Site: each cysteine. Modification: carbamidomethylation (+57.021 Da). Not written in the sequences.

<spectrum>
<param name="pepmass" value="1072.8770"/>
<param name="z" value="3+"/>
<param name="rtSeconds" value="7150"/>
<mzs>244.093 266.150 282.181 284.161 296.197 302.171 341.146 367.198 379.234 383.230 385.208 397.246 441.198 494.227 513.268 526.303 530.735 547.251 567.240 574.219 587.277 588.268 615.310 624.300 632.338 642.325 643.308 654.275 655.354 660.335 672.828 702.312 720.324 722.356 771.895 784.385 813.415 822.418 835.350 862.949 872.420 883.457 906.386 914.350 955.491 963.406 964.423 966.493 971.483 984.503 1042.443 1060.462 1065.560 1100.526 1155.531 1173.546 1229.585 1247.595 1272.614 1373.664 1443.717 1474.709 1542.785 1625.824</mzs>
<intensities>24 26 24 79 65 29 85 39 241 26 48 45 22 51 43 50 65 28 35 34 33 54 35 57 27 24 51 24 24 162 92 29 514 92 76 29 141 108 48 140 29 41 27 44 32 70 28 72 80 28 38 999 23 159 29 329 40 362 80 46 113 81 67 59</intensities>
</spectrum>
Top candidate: IGVDQFPDVEFPVVTVTTVLPGADPESMEK
Certainty: secure
Lower-ranked matches: nothing close
Mods: none; Precursor error: +4.5 ppm; Cleavages seen: 19 of 29
Peaks accounted for:
* 494.227 = y4
* 720.324 = y6
* 835.350 = y7
* 906.386 = y8
* 963.406 = y9
* 1060.462 = y10
* 530.735 = y10++
* 1173.546 = y11
* 587.277 = y11++
* 1272.614 = y12
* 1373.664 = y13
* 1474.709 = y14
* 385.208 = b4
* 513.268 = b5
* 660.335 = b6
* 872.420 = b8
* 971.483 = b9
* 1100.526 = b10
* 1247.595 = b11
* 1443.717 = b13
* 1542.785 = b14
* 702.312 = y6-H2O
* 1042.443 = y10-H2O
* 1155.531 = y11-H2O
* 367.198 = b4-H2O
* 642.325 = b6-H2O
* 643.308 = b6-NH3
* 1229.585 = b11-H2O
* 1625.824 = b15-H2O
* 632.338 = a6
* 244.093 = DQ internal
* 284.161 = TVT-H2O internal
* 296.197 = PVV internal
* 302.171 = TVT internal
* 341.146 = PGAD internal
* 397.246 = PVVT internal
* 441.198 = PDVE internal
* 567.240 = PGADPE internal
* 574.219 = PESME internal
* 588.268 = PDVEF internal

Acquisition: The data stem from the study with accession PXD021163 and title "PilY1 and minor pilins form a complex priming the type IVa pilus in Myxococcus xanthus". The biological source of the sample is Myxococcus xanthus DK 1622. Proteins were subjected to digestion with trypsin. Run on Q Exactive.